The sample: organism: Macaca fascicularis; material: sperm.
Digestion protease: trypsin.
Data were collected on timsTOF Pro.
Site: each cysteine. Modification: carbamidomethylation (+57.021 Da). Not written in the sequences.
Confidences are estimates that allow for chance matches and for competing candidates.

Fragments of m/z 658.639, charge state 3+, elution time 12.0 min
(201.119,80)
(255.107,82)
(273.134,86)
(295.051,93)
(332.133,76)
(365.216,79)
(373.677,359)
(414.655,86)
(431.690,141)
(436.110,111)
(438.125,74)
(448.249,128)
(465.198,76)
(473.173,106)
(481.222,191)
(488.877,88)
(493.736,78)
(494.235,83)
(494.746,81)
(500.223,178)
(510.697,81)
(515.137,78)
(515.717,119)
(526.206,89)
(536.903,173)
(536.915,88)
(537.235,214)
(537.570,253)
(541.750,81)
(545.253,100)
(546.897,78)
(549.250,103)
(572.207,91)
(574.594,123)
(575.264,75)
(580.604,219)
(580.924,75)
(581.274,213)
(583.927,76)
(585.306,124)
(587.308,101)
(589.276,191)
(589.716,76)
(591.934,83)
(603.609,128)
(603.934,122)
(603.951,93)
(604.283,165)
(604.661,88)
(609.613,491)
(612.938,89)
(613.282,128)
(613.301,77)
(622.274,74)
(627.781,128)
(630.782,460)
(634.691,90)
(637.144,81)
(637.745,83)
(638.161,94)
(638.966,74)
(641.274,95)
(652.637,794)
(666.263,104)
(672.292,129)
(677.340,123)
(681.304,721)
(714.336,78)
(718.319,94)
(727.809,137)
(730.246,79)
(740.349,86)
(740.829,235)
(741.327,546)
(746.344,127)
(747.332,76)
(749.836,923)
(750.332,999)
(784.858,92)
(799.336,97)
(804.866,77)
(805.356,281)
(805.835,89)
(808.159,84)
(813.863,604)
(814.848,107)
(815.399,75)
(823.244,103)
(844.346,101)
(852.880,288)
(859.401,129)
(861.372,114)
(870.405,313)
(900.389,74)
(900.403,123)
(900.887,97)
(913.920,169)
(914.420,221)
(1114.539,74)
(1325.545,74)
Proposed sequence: FSIQHTYHVDANDRDR (prob. 99%)
Modifications: none; Molecular formula: C84H124N28O28; Calculated monoisotopic mass: 1972.9140 Da; Cleavages seen: 10 of 15; Peptide ends: one end was not made by the enzyme; Order not shown by the fragments: H8-V9, A11-D15
Interpreted peaks: 750.332 y12++ iso1 | 749.836 y12++ | 652.637 prec-H2O+++ | 681.304 y11++ | 813.863 y13++ | 741.327 y12-NH3++ | 609.613 y15+++ | 630.782 y10++ | 373.677 y6++ | 870.405 y14++ | 805.356 y13-NH3++ | 740.829 y12-H2O++ | 914.420 y15++ iso1 | 580.604 y14+++ | 913.920 y15++ | 672.292 y11-H2O++ | 859.401 b7-H2O | 746.344 y6 | 585.306 a5 | 900.403 b15++ | 861.372 y7 | 549.250 y9++ | 844.346 y7-NH3 | 613.301 b5 | 804.866 y13-H2O++ | 622.274 y10-NH3++